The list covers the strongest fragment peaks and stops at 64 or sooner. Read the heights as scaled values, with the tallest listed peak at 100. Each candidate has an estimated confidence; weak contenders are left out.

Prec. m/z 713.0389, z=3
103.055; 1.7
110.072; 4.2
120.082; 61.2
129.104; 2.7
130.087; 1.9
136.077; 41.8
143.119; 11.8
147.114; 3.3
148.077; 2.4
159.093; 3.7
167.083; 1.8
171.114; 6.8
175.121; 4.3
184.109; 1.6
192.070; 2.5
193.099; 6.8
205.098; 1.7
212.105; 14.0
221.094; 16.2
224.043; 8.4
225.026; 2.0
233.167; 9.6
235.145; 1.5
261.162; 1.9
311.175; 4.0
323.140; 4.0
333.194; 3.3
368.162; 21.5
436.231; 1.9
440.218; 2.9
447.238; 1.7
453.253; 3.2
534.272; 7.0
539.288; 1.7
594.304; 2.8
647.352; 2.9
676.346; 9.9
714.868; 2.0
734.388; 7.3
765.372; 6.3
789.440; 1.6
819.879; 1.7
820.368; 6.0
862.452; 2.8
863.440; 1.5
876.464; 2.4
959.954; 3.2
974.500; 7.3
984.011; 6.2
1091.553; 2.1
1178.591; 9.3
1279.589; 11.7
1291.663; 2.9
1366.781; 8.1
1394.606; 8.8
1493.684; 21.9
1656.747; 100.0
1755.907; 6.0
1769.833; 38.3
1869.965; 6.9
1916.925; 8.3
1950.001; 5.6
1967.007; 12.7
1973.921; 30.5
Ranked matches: {"VAPNVEVHLSTQQSLSNWK": "very strong"}
Elemental formula: C94H149N27O30
Calculated monoisotopic mass: 2136.0964 Da
Precursor mass error: -0.7 ppm
Matched intensity: 19%
Backbone bonds with an ion: 14 of 18
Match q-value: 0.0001
Protein: tRNA hydroxylation protein P1 (trhP1, O32034)
Position in protein: 125-143
Taxon: Bacillus subtilis
Identified fragments: 147.11 (y1); 333.19 (y2); 447.24 (y3); 534.27 (y4); 647.35 (y5); 734.39 (y6); 862.45 (y7); 1091.55 (y9); 1178.59 (y10); 1291.66 (y11); 714.87 (y12++); 1755.91 (y15); 1869.97 (y16); 1967.01 (y17); 984.01 (y17++); 171.11 (b2); 129.10 (y1-H2O); 130.09 (y1-NH3); 1950.00 (y17-NH3); 143.12 (a2); 110.07 (imm(H)); 159.09 (imm(W))

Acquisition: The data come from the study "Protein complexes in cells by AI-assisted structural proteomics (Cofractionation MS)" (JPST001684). The origin of the sample is Bacillus subtilis subsp. subtilis str. 168. Recorded for this sample: strain: 168. Protease used: trypsin. Measurements were performed with Q Exactive as the instrument.